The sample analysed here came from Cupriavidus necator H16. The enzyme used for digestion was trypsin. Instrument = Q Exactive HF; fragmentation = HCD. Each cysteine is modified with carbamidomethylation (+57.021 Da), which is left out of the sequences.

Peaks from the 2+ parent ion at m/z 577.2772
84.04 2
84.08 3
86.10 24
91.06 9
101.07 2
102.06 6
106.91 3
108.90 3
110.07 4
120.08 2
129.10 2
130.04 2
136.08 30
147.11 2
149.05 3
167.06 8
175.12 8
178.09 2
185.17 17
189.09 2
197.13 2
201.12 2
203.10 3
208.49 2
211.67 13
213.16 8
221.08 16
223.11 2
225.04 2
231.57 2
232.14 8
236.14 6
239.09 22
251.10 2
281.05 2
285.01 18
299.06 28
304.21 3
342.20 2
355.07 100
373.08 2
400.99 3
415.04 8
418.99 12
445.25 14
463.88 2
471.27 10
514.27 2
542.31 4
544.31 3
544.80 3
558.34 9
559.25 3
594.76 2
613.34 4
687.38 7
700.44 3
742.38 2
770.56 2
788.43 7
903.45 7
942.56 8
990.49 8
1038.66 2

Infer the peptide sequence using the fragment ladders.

From precursor m/z 577.2772 and charge 2+, the neutral mass comes to 1152.540 Da.

y ions read from the C-terminal end; the starting point is water plus a proton (19.018):
y1 175.12: +156.10 = R
y 445.25: +270.13 = maybe N + R; order not shown
y 558.34: +113.09 = L/I
y 687.38: +129.04 = E
y 788.43: +101.05 = T
y 903.45: +115.02 = D
y 990.49: +87.04 = S
Subtracting the last y ion from MH+: 163.06 = Y

That gives YSDTEL(270.13 Da)R; these steps do not settle the rest. Each L may be isoleucine.

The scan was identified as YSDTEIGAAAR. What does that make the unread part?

270.13 = GAAA (calculated 270.133)
Its calculated mass is 1152.541 Da, and the precursor gives 1152.540.

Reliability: 99%
Interpreted peaks: 84.04 [imm(E-H2O)], 86.10 [imm(L/I)], 102.06 [imm(E)], 136.08 [imm(Y)], 175.12 [y(1)], 223.11 [a(2)], 251.10 [b(2)], 445.25 [y(5)], 558.34 [y(6)], 687.38 [y(7)], 788.43 [y(8)], 903.45 [y(9)], 990.49 [y(10)]